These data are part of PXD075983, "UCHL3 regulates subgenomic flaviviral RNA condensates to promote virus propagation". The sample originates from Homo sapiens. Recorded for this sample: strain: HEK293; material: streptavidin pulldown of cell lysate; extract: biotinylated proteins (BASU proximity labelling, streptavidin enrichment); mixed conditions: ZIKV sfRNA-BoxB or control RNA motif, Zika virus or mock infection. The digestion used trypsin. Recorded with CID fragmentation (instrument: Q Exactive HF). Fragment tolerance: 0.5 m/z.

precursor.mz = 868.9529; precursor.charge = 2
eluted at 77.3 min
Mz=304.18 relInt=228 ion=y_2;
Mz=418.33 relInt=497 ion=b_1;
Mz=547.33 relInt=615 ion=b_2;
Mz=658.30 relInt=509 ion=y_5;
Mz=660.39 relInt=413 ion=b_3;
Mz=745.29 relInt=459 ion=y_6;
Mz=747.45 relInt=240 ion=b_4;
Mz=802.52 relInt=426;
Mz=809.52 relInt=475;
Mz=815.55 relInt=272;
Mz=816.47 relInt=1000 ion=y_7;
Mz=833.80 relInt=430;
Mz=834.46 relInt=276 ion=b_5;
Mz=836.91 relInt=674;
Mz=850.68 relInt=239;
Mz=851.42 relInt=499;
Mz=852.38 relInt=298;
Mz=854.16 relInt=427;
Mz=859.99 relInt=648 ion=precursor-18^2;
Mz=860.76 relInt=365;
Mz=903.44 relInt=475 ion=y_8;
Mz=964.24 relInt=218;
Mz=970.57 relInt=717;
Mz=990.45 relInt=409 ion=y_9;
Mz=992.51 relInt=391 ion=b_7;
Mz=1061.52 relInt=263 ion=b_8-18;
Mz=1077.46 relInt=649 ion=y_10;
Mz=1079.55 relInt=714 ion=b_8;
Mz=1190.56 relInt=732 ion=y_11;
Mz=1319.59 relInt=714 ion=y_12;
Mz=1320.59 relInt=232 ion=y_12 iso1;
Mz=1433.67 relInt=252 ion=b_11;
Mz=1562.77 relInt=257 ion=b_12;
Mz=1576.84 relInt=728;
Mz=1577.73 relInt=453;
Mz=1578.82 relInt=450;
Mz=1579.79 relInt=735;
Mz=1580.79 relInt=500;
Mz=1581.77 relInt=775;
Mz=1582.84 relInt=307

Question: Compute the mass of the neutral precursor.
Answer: It is 1735.891 Da, since (m/z − 1.00728) × 2 gives that value.

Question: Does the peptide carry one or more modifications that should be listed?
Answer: Affirmative: a TMTpro tag on the N-terminus.

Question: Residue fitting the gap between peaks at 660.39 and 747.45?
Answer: The step is 87.06; serine (S) has residue mass 87.03 and matches it.

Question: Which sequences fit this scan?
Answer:
1. (+304.21)-LELSSSASPQEER [0.99]

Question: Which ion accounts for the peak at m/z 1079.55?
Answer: What appears at m/z 1079.55 is b_8, namely the first 8 residues (LELSSSAS), charge 1+.

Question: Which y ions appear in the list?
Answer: y2, y5, y6, y7, y8, y9, y10, y11 and y12.

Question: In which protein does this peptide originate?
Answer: Activating molecule in BECN1-regulated autophagy protein 1 (AMBRA1, Q9C0C7), residues 632 to 644.